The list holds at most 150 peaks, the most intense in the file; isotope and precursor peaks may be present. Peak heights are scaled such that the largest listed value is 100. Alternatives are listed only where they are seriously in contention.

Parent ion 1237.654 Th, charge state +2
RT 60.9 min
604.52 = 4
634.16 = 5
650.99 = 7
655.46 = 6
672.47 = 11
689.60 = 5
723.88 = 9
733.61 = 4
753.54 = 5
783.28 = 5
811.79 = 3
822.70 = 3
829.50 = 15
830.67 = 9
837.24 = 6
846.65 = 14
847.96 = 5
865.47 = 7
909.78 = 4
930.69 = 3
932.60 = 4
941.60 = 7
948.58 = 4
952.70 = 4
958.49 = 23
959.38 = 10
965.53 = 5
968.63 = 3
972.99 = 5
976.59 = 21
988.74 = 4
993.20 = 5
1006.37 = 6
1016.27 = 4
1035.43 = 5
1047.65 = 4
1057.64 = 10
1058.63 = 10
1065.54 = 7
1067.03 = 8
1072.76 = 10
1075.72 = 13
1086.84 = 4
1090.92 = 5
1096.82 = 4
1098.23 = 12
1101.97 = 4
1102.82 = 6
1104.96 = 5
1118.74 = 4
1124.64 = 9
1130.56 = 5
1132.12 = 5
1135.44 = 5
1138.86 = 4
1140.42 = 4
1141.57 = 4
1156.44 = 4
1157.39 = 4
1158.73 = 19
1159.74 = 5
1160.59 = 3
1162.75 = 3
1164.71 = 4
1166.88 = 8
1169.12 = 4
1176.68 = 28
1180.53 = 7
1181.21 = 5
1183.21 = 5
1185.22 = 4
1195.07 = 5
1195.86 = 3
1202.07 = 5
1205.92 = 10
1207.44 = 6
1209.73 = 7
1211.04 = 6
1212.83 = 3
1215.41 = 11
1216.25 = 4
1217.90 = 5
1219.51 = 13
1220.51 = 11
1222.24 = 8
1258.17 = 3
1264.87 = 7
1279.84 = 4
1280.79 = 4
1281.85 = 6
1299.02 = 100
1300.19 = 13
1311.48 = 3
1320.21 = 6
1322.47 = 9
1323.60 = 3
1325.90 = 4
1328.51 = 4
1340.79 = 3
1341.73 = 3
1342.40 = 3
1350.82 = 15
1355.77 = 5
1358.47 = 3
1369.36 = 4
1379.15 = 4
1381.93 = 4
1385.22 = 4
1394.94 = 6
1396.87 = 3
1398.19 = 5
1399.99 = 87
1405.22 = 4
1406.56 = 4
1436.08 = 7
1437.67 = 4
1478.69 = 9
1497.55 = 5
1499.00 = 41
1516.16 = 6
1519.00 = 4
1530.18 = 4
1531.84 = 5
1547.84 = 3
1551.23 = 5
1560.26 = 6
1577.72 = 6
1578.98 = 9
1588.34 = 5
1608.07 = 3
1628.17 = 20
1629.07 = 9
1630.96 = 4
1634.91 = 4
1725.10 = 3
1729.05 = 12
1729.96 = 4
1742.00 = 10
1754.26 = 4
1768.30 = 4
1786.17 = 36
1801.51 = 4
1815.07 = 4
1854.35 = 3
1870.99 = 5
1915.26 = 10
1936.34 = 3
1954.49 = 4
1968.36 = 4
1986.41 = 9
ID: LNGFAE[Carbamidomethyl]GTEVTPELLLETGVISK
Conf.: long shot, 35%
Alternative assignments: [Carbamidomethyl]-LNGFAEGTEVTPELLLETGVISK, long shot, 20%; something else, toss-up, 45%
The peaks do not settle the modification site.
Precursor neutral mass: 2473.293 Da
Matched peaks, taking the likeliest candidate:
y6	604.52
y7	733.61
y8	846.65
y10	1072.76
y12	1299.02
y13	1399.99
y14	1499.00
y15	1628.17
y16	1729.05
y17	1786.17
b6	689.60
b9	976.59
b10	1075.72
b11	1176.68
b16	1742.00
y12-NH3	1281.85
y13-H2O	1381.93
b6-NH3	672.47
b8-H2O	829.50
b9-H2O	958.49
b10-H2O	1057.64
b10-NH3	1058.63
b11-H2O	1158.73
b16-NH3	1725.10
a9	948.58
a10	1047.65
b8-H2O+i	830.67
b9-H2O+i	959.38
y12+i	1300.19
y15+i	1629.07
y16+i	1729.96

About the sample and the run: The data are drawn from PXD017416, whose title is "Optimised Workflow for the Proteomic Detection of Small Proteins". Sample origin: Bacillus subtilis subsp. subtilis str. 168. Recorded for this sample: strain: 168 trp+; material: cells (intracellular proteins); extract: Lys-C digest; method: LTQ Orbitrap Elite, CID. Fragmented using CID. Fragments were measured at unit resolution, so match them within 0.5 m/z.